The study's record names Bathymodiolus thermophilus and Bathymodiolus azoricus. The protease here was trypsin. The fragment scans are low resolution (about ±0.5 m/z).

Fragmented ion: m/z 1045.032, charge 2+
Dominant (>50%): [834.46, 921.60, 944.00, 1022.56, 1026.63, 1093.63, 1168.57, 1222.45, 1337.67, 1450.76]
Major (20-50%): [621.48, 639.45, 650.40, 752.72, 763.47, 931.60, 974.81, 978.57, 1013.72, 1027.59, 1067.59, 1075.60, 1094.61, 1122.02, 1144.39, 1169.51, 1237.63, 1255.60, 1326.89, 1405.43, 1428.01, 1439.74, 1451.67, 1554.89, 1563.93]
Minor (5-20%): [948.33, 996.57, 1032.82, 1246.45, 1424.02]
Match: DSPILILDEATSALDSATEK 99%
Elemental formula: C89H149N21O36
Theoretical neutral mass: 2088.0474 Da
Matched intensity: 73%
Backbone bonds with an ion: 12 of 19
Neutral mass: 2088.049 Da
Interpreted peaks: b6-H2O (621.48), b6 (639.45), y6 (650.40), b7 (752.72), y7 (763.47), y8 (834.46), y9 (921.60), y18++ (944.00), b9-H2O (978.57), b9 (996.57), y10 (1022.56), b10 (1067.59), y11-H2O (1075.60), y11 (1093.63), y11 13C (1094.61), b11 (1168.57), b11 13C (1169.51), y12 (1222.45), b12 (1255.60), b13 (1326.89), y13 (1337.67), b14 (1439.74), y14 (1450.76), y14 13C (1451.67), b15 (1554.89), y15 (1563.93)